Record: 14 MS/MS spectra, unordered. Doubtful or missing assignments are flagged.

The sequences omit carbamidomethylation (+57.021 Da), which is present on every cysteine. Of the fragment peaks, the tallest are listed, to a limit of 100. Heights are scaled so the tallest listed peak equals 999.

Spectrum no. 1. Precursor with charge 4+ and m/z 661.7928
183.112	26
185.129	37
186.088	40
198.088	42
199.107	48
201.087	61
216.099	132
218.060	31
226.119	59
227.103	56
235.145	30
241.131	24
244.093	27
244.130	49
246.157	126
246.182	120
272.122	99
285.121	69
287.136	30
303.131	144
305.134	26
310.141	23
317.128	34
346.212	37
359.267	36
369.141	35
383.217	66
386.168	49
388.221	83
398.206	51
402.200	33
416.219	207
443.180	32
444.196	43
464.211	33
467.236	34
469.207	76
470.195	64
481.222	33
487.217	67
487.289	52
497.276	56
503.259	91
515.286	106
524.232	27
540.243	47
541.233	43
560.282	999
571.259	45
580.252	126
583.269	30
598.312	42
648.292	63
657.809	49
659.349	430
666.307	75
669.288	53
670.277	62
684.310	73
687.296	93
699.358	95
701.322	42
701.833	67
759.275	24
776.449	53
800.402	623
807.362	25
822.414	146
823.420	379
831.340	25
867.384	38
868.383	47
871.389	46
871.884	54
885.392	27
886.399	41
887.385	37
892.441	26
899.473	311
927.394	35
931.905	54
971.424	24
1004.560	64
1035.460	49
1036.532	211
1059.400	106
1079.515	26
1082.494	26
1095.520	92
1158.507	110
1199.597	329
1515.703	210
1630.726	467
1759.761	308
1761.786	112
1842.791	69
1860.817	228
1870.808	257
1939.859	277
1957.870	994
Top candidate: N[Deamidated]GVNTAEPTEDNSDYHVTTSQHAR (75%); else NGVN[Deamidated]TAEPTEDNSDYHVTTSQHAR (10%); else another sequence or form (15%)
These differ only in where the modification sits.
Matched peaks for the first candidate: internal NT-H2O at 198.088, internal PT at 199.107, internal AE at 201.087, internal NT at 216.099, internal EP at 227.103, a3 at 244.130, y2 at 246.157, b3 at 272.122, internal NTA at 287.136, b4-NH3 at 369.141, y3 at 383.217, b4 at 386.168, internal PTED at 443.180, b5-H2O at 469.207, b5-NH3 at 470.195, b5 at 487.217, b6-H2O at 540.243, y5 at 598.312, y11(2+) at 657.809, b7-H2O at 669.288, b7-NH3 at 670.277, b7 at 687.296, y6 at 699.358, y7 at 800.402, b9-H2O at 867.384, y15-H2O(2+) at 871.389, y15-NH3(2+) at 871.884, b9 at 885.392, y8 at 899.473, y9 at 1036.532, y10 at 1199.597, y13 at 1515.703, y14 at 1630.726, y15 at 1759.761, y16-H2O at 1842.791, y16 at 1860.817, y17-H2O at 1939.859, y17 at 1957.870

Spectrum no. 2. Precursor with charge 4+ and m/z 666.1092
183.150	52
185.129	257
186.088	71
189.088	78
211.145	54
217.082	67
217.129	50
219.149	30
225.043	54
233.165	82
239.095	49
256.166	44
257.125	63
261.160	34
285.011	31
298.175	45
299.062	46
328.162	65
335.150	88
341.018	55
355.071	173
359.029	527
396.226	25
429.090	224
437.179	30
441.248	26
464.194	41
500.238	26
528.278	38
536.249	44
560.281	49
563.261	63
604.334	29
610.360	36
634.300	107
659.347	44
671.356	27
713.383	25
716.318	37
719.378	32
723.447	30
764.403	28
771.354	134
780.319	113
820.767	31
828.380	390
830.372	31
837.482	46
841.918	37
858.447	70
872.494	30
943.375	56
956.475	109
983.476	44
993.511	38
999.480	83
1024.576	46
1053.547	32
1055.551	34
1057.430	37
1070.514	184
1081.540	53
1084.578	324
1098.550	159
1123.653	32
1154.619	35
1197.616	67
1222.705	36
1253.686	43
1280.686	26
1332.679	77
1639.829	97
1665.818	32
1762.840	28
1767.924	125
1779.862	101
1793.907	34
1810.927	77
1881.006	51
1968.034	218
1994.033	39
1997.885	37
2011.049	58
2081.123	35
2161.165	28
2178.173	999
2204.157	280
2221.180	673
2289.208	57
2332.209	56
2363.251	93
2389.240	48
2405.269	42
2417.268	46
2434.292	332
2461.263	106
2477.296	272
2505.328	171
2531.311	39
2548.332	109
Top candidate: unassigned

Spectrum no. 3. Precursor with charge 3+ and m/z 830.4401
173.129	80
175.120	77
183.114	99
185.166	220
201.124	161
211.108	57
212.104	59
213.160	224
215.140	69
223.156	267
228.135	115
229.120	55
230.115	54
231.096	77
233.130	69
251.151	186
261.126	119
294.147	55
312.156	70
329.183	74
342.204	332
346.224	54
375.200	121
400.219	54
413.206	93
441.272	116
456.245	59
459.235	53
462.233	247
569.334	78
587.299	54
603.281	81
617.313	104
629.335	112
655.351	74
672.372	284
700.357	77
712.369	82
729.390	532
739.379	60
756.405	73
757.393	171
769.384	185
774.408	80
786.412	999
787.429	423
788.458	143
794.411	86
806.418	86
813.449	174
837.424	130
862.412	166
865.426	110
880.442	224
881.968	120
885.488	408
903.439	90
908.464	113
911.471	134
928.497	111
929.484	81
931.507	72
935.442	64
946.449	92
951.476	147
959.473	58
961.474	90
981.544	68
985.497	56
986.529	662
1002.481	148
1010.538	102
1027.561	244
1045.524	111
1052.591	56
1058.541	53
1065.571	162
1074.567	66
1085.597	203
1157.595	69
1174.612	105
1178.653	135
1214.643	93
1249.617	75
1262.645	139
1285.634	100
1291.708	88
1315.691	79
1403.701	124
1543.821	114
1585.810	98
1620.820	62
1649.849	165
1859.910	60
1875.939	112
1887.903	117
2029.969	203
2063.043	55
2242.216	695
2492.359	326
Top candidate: VLEVQGMK[Carbamyl]VFTEVTVGGPLSNNK (90%)
Matched peaks: internal VT-CO at 173.129, internal VT-H2O at 183.114, a2 at 185.166, internal VT at 201.124, internal EV-H2O at 211.108, internal GGP at 212.104, b2 at 213.160, internal VQ at 228.135, internal EV at 229.120, b3 at 342.204, y3 at 375.200, b4 at 441.272, y4 at 462.233, b5 at 569.334, b11-H2O(2+) at 629.335, y6 at 672.372, y7-NH3 at 712.369, y7 at 729.390, b7-H2O at 739.379, b7 at 757.393, y8-NH3 at 769.384, y8 at 786.412, b14-NH3(2+) at 794.411, y9 at 885.488, b8-NH3 at 911.471, b8 at 928.497, y10 at 986.529, b9-NH3 at 1010.538, b9 at 1027.561, y20(2+) at 1074.567, y11 at 1085.597, y12 at 1214.643, y13 at 1315.691, y15-H2O at 1543.821

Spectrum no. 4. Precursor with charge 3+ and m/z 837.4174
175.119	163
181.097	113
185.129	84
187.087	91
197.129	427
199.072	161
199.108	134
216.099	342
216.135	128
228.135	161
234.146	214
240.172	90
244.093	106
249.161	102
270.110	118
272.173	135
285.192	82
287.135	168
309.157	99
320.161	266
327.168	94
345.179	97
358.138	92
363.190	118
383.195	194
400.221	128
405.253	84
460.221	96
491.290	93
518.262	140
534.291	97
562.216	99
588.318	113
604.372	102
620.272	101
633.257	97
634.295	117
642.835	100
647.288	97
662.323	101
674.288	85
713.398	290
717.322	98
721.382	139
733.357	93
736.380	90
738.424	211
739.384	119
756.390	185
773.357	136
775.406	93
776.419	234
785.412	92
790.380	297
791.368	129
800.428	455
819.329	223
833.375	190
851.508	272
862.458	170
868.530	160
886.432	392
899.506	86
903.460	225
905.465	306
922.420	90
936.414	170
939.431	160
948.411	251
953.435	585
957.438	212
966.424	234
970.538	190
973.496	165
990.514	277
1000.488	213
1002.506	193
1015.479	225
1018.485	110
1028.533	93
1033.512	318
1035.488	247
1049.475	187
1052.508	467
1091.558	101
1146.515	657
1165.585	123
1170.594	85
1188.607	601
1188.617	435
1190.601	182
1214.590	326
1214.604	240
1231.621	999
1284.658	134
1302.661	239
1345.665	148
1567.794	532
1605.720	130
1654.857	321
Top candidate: VGYINDQYVLNPTQEELK[Carbamyl]ESK (90%)
Matched peaks: y2-H2O at 216.135, y2 at 234.146, internal PTQ-H2O at 309.157, b3 at 320.161, internal PTQ at 327.168, y3-H2O at 345.179, internal NDQ at 358.138, y3 at 363.190, y4 at 534.291, b6 at 662.323, b7-NH3 at 773.357, y6 at 776.419, b7 at 790.380, y7 at 905.465, b8-NH3 at 936.414, b8 at 953.435, y16-H2O(2+) at 973.496, y8 at 1033.512, b9-NH3 at 1035.488, b9 at 1052.508, b10 at 1165.585, y10-NH3 at 1214.590, y10 at 1231.621, y11 at 1345.665

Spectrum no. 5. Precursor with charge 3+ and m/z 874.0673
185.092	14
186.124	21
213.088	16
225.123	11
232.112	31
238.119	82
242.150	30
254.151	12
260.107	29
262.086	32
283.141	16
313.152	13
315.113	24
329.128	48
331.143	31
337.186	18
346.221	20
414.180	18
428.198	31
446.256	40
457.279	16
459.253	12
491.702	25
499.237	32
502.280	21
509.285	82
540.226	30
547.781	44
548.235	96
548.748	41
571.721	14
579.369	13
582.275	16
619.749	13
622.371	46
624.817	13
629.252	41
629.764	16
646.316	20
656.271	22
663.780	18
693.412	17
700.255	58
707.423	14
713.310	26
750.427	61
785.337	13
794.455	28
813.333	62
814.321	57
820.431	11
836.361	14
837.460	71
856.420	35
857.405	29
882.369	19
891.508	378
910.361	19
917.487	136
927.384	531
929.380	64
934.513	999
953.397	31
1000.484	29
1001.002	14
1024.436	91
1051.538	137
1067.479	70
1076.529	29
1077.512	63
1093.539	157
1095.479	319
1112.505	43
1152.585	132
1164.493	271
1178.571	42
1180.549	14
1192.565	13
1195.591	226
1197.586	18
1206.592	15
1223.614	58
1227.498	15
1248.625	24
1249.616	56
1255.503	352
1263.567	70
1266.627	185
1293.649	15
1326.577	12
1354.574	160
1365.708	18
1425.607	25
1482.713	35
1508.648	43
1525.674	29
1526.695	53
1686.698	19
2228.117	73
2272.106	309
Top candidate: LCEHCLNPACVATCPSGAIYK[Carbamyl]R (90%)
Matched peaks: internal PS at 185.092, internal CV-CO at 232.112, internal GAI at 242.150, internal CV at 260.107, internal TC at 262.086, internal NPA at 283.141, internal PSGA at 313.152, internal PAC at 329.128, internal ACV at 331.143, y2 at 346.221, internal PACV at 428.198, y8-NH3(2+) at 459.253, internal PACVA at 499.237, y3 at 509.285, b4 at 540.226, y9(2+) at 547.781, b9(2+) at 548.235, b10-NH3(2+) at 619.749, y4 at 622.371, y11-H2O(2+) at 624.817, y5 at 693.412, b5 at 700.255, b12(2+) at 713.310, y6 at 750.427, b6 at 813.333, y7-NH3 at 820.431, y7 at 837.460, b7-NH3 at 910.361, y8-NH3 at 917.487, b7 at 927.384, y8 at 934.513, b8 at 1024.436, a9 at 1067.479, y9-H2O at 1076.529, y9-NH3 at 1077.512, b9 at 1095.479, y10-NH3 at 1178.571, y10 at 1195.591, y11-H2O at 1248.625, y11-NH3 at 1249.616, b10 at 1255.503, y11 at 1266.627, a11 at 1326.577, b11 at 1354.574, y12 at 1365.708, b12 at 1425.607, b13-H2O at 1508.648, b14 at 1686.698

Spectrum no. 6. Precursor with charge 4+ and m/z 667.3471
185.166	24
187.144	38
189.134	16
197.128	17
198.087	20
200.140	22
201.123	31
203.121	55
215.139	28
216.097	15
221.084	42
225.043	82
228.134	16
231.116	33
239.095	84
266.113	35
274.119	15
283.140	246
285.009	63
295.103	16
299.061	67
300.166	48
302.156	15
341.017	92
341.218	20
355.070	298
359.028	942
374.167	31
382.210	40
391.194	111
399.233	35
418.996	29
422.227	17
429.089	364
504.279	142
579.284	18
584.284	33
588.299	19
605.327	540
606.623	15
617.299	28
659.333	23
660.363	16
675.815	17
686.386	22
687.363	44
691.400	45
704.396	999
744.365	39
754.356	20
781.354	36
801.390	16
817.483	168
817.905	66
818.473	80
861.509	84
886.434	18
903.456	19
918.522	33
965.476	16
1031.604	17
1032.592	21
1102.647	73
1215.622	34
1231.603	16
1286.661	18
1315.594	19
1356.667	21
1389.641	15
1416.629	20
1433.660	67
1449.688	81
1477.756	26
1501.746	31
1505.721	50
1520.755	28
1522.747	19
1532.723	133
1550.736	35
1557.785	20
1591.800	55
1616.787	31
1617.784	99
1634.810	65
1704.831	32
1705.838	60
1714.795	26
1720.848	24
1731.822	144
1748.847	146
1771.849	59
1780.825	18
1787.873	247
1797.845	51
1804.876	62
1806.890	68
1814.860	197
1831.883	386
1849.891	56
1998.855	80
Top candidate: K[Carbamyl]QVSDGVAHIHASFNNTIVTITDR (55%); else [Carbamyl]-KQVSDGVAHIHASFNNTIVTITDR (30%)
These differ only in where the modification sits.
Matched peaks for the first candidate: internal TI-CO at 187.144, internal TI-H2O at 197.128, internal NT-H2O at 198.087, internal QV-CO at 200.140, internal VT at 201.123, internal TI at 215.139, internal NT at 216.097, internal QV at 228.134, b2-NH3 at 283.140, b2 at 300.166, y3-NH3 at 374.167, b3-NH3 at 382.210, y3 at 391.194, b3 at 399.233, y4 at 504.279, y5-NH3 at 588.299, y5 at 605.327, b17(3+) at 617.299, y6-H2O at 686.386, y6 at 704.396, y7 at 817.483, b15(2+) at 817.905, y8 at 918.522, b9 at 965.476, b11 at 1215.622, b12 at 1286.661, b13-NH3 at 1356.667, b14 at 1520.755, b15-H2O at 1616.787, b15-NH3 at 1617.784, b15 at 1634.810, a16 at 1720.848, b16-NH3 at 1731.822, b16 at 1748.847, b17-H2O at 1831.883, b17 at 1849.891

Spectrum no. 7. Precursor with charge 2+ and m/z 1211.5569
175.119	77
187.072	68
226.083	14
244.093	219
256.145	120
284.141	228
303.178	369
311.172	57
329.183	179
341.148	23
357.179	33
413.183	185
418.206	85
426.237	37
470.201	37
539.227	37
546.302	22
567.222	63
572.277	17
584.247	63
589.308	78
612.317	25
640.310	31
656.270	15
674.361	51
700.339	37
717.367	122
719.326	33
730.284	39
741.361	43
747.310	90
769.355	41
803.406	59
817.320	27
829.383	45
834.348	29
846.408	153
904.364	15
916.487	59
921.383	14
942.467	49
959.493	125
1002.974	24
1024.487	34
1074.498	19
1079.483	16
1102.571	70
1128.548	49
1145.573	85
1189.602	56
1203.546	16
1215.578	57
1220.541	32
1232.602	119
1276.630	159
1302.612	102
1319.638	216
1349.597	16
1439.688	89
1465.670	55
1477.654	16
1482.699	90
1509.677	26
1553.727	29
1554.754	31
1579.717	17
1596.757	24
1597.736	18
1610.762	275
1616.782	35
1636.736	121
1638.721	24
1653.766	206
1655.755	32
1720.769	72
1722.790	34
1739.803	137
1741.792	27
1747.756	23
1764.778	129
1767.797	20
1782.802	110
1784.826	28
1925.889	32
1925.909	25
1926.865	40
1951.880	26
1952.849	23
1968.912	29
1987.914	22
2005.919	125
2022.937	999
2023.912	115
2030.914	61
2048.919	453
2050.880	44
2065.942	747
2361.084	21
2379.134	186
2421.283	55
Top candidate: GEGIPWEGNYSSWLEQK[Carbamyl]DQR (90%)
Matched peaks: y1 at 175.119, b2 at 187.072, b3-H2O at 226.083, b3 at 244.093, internal PW-CO at 256.145, internal PW at 284.141, y2 at 303.178, a4 at 329.183, b4 at 357.179, internal PWE at 413.183, y3 at 418.206, internal PWEG at 470.201, y4-NH3 at 572.277, internal PWEGN at 584.247, y4 at 589.308, a6 at 612.317, b6 at 640.310, y5-NH3 at 700.339, y5 at 717.367, a7 at 741.361, internal PWEGNY at 747.310, b7 at 769.355, y6-NH3 at 829.383, y6 at 846.408, y7-NH3 at 942.467, y7 at 959.493, y8-NH3 at 1128.548, y8 at 1145.573, y9-NH3 at 1215.578, y9 at 1232.602, y10-NH3 at 1302.612, y10 at 1319.638, y11-NH3 at 1465.670, y11 at 1482.699, y12-NH3 at 1579.717, y12 at 1596.757, y13-NH3 at 1636.736, y13 at 1653.766, y14 at 1782.802, y16-NH3 at 2048.919, y16 at 2065.942

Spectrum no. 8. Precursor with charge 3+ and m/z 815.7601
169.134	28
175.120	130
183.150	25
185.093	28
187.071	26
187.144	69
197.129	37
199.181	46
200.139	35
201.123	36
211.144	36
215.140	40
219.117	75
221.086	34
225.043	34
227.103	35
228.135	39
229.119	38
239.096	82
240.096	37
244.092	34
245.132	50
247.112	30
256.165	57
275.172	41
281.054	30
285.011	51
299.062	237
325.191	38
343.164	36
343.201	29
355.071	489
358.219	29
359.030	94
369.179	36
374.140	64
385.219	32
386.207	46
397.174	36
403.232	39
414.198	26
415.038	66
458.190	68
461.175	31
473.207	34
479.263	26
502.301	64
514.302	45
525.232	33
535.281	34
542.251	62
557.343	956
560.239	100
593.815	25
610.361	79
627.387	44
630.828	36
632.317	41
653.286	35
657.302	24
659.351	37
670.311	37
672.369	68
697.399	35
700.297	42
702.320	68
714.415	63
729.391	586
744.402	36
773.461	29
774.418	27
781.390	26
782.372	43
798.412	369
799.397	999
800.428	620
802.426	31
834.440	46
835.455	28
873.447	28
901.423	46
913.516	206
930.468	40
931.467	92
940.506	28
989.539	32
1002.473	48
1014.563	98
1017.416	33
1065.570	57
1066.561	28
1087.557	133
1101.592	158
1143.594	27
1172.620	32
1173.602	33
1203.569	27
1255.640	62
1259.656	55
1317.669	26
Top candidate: AALSK[Carbamyl]LSPEM[Oxidation]VSASTLAGDPITAR (90%)
Matched peaks: y1 at 175.120, internal PI-CO at 183.150, internal SP at 185.093, internal TL-CO at 187.144, internal TL-H2O at 197.129, internal LS at 201.123, internal PI at 211.144, internal TL at 215.140, internal M[Oxidation]V-CO at 219.117, internal PE at 227.103, internal AGD at 244.092, internal M[Oxidation]V at 247.112, b3 at 256.165, b4-H2O at 325.191, b4 at 343.201, internal PEM[Oxidation] at 374.140, internal SPEM[Oxidation] at 461.175, internal PEM[Oxidation]V at 473.207, b5 at 514.302, b10-H2O(2+) at 535.281, y5 at 557.343, internal PEM[Oxidation]VS at 560.239, b11(2+) at 593.815, b6-NH3 at 610.361, b6 at 627.387, y6 at 672.369, b7-NH3 at 697.399, b7 at 714.415, y7 at 729.391, y8 at 800.428, y18-NH3(2+) at 901.423, y9 at 913.516, b9 at 940.506, y10 at 1014.563, b10 at 1087.557, y11 at 1101.592, y22-NH3(2+) at 1143.594, y12 at 1172.620, b12-H2O at 1255.640, y13 at 1259.656

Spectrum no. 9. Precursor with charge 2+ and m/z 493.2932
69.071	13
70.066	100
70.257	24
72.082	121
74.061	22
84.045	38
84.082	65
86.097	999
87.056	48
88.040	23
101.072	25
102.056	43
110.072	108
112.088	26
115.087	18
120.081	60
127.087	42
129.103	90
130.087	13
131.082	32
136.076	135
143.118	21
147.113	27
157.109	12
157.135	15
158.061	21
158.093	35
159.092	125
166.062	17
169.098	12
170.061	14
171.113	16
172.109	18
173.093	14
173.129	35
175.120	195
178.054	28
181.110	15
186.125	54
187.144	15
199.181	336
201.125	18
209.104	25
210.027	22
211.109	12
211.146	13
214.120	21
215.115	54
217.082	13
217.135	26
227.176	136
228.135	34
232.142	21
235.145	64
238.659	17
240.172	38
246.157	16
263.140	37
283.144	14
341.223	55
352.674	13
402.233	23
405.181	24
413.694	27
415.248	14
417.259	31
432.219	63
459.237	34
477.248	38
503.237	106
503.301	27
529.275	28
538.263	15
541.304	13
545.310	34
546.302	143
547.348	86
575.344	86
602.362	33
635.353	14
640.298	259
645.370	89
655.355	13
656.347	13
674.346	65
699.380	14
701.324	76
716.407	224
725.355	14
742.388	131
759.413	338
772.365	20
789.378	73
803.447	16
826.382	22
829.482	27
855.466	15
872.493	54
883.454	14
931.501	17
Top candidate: ILNVEK[Carbamyl]AR (90%)
Matched peaks: immonium V at 72.082, immonium E-H2O at 84.045, immonium L/I at 86.097, immonium N at 87.056, immonium E at 102.056, immonium R-NH3 at 112.088, y1-H2O at 157.109, y1-NH3 at 158.093, y1 at 175.120, internal NV-CO at 186.125, a2 at 199.181, internal NV at 214.120, b2 at 227.176, internal LN at 228.135, y2 at 246.157, b3 at 341.223, y3 at 417.259, y4-NH3 at 529.275, y4 at 546.302, y5 at 645.370, y6-NH3 at 742.388, y6 at 759.413, y7-NH3 at 855.466, y7 at 872.493

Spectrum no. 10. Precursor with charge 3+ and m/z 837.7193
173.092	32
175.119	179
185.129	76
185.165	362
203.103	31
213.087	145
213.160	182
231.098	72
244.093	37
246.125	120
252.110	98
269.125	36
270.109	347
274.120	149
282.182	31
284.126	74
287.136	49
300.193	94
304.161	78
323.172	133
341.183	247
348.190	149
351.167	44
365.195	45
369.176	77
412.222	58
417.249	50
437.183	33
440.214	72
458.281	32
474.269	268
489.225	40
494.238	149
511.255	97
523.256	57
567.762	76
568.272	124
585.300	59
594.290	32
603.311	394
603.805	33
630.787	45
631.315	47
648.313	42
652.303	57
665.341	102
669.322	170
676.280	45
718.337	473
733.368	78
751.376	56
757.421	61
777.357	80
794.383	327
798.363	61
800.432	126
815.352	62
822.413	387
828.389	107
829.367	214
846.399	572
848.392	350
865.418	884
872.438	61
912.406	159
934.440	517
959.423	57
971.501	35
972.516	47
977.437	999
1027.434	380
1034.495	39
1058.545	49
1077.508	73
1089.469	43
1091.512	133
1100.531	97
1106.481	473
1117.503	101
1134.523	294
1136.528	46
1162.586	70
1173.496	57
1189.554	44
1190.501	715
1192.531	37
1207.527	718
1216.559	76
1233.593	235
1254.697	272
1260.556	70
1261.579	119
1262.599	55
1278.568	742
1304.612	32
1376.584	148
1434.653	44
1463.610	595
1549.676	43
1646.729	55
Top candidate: HNLEK[Carbamyl]EAPDGVATEMQDEGLER (90%)
Matched peaks: internal AT at 173.092, y1 at 175.119, internal TE-CO at 203.103, internal PD at 213.087, internal TE at 231.098, internal QD at 244.093, b2 at 252.110, internal PDG at 270.109, internal APD at 284.126, y2-NH3 at 287.136, y2 at 304.161, b3 at 365.195, internal PDGV at 369.176, y3 at 417.249, internal PDGVA at 440.214, y4 at 474.269, y8(2+) at 489.225, b4 at 494.238, b10(2+) at 567.762, y5-H2O at 585.300, y5 at 603.311, y11-H2O(2+) at 630.787, b5-NH3 at 648.313, b5 at 665.341, y6 at 718.337, b6-NH3 at 777.357, b6 at 794.383, y15-NH3(2+) at 815.352, y7-H2O at 828.389, y7-NH3 at 829.367, y7 at 846.399, b7-NH3 at 848.392, b7 at 865.418, y8-H2O at 959.423, y8 at 977.437, b9 at 1077.508, y9-NH3 at 1089.469, y9 at 1106.481, b10-NH3 at 1117.503, b10 at 1134.523, y10-NH3 at 1190.501, y10 at 1207.527, b11-NH3 at 1216.559, b11 at 1233.593, y11-H2O at 1260.556, y11 at 1278.568, b12 at 1304.612, y13 at 1434.653, y14 at 1549.676, y15 at 1646.729

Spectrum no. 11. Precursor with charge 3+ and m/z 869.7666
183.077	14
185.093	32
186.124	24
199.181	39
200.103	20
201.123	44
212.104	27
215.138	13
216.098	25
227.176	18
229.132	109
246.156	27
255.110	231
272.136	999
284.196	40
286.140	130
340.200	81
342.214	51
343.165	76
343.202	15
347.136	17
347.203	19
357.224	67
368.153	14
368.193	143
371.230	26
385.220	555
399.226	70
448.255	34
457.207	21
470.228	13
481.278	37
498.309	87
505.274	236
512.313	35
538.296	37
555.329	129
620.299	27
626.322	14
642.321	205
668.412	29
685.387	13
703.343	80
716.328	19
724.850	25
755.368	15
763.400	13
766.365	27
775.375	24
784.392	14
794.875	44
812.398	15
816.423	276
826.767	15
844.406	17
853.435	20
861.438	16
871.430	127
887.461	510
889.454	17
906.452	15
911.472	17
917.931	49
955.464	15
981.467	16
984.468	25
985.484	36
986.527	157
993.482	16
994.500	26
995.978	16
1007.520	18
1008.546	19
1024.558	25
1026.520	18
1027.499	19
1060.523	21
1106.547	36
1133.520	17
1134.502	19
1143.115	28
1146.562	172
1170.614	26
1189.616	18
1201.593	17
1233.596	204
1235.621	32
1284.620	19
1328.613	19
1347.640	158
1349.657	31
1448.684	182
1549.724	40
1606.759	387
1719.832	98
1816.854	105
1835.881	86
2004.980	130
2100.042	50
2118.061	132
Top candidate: unidentified

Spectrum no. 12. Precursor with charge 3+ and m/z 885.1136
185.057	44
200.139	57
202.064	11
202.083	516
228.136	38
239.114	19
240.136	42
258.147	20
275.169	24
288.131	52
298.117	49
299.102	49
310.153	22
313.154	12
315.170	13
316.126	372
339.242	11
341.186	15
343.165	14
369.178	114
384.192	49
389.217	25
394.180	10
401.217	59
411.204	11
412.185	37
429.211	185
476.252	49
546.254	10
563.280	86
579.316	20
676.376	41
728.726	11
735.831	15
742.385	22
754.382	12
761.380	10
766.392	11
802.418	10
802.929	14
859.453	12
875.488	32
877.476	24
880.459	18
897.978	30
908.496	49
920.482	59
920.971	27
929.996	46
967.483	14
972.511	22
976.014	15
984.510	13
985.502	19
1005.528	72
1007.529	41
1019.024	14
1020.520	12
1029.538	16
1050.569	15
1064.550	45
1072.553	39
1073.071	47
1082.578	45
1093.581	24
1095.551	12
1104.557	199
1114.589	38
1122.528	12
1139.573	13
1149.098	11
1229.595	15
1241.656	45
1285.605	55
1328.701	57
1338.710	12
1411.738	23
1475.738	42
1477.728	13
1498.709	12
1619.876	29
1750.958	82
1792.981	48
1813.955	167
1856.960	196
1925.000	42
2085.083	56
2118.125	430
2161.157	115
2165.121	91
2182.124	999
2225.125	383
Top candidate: NSNLPAAEPLK[Carbamyl]M[Oxidation]SHVESLLSSNQK (85%); else another sequence or form (15%)
Matched peaks: b2-NH3 at 185.057, internal NL-CO at 200.139, b2 at 202.083, internal NL at 228.136, internal PAA at 240.136, y2-NH3 at 258.147, y2 at 275.169, a3 at 288.131, b3-H2O at 298.117, b3-NH3 at 299.102, internal SNL at 315.170, b3 at 316.126, internal PAAE at 369.178, y3 at 389.217, a4 at 401.217, b4-H2O at 411.204, b4-NH3 at 412.185, b4 at 429.211, y4 at 476.252, y5-NH3 at 546.254, y5 at 563.280, internal PAAEPL at 579.316, y6 at 676.376, y8-NH3 at 859.453, y15(2+) at 880.459, y16-NH3(2+) at 920.482, y17-H2O(2+) at 984.510, y9 at 1005.528, b10 at 1007.529, y18-NH3(2+) at 1020.520, y19(2+) at 1064.550, y20-NH3(2+) at 1104.557, y11 at 1241.656, y12 at 1328.701, y13 at 1475.738, y16 at 1856.960, y20 at 2225.125

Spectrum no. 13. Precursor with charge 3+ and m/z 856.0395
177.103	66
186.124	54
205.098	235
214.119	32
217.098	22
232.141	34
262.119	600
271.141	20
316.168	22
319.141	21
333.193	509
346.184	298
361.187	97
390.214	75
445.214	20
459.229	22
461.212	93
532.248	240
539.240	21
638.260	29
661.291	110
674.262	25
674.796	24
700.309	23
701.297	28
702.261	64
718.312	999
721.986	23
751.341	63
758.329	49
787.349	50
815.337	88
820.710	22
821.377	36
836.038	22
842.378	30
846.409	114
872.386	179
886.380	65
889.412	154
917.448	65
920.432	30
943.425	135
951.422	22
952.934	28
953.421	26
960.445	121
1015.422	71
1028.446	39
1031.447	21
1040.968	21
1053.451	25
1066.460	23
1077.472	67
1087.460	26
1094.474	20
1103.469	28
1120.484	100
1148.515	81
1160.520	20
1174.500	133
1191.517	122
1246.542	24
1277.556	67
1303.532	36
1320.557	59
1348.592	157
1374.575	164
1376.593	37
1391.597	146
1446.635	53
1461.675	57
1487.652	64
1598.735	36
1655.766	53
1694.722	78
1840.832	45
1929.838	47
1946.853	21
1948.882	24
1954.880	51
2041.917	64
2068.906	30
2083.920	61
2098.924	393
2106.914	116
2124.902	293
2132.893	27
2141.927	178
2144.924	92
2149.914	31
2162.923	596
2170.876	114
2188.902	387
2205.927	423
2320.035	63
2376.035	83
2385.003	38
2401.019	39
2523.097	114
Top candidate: FGDVGSDTMGHIAEACAKGEADNGR at M+1 (99%)
Matched peaks: a2 at 177.103, b2 at 205.098, y2 at 232.141, y3 at 346.184, y9(2+) at 459.229, y4 at 461.212, y5 at 532.248, y10(2+) at 539.240, y6 at 661.291, y13(2+) at 674.796, y7-H2O at 700.309, y7 at 718.312, y8 at 846.409, y9 at 917.448, y10 at 1077.472, y11 at 1148.515, y12 at 1277.556, y13 at 1348.592, y14 at 1461.675, y15 at 1598.735, y16 at 1655.766, y24-NH3 at 2401.019

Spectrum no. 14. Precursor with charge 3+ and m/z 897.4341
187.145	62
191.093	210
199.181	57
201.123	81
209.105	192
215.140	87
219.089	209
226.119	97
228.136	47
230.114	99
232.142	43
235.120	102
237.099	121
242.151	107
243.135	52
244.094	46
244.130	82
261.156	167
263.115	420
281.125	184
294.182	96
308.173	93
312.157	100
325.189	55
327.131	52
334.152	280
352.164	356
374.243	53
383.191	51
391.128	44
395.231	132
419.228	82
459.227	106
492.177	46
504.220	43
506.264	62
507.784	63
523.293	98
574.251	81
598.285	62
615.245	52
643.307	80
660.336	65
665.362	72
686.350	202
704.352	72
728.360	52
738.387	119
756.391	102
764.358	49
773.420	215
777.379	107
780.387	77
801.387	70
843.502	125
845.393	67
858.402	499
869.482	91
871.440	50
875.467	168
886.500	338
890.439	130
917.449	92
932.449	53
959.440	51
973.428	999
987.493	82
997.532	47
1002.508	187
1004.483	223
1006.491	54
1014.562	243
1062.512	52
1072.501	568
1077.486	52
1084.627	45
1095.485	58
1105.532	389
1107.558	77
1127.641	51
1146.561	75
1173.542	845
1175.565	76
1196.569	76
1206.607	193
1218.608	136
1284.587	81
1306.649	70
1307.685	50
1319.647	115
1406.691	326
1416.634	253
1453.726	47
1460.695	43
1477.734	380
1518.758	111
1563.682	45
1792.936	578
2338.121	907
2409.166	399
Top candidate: KDTSGK[Carbamyl]LIQLM[Oxidation]NETVDGDYQTFK (90%)
Matched peaks: b2-H2O at 226.119, b2 at 244.130, y2 at 294.182, internal M[Oxidation]NE at 391.128, y3 at 395.231, internal M[Oxidation]NET at 492.177, y4-NH3 at 506.264, b9(2+) at 507.784, y4 at 523.293, b6-NH3 at 643.307, b6 at 660.336, y5 at 686.350, b7-NH3 at 756.391, b7 at 773.420, y6 at 801.387, y7 at 858.402, b8-NH3 at 869.482, b8 at 886.500, y16(2+) at 959.440, y8 at 973.428, b9-NH3 at 997.532, b9 at 1014.562, y9 at 1072.501, b10 at 1127.641, y10 at 1173.542, y11-H2O at 1284.587, y12 at 1416.634, y13 at 1563.682

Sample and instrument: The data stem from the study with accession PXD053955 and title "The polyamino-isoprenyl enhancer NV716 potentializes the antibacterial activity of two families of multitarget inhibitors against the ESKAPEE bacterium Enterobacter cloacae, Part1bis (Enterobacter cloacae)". Species: Enterobacter cloacae. Proteolysis was carried out with trypsin. Instrument = Q Exactive Plus. The software merged each recognised isotope cluster into one peak at charge 1.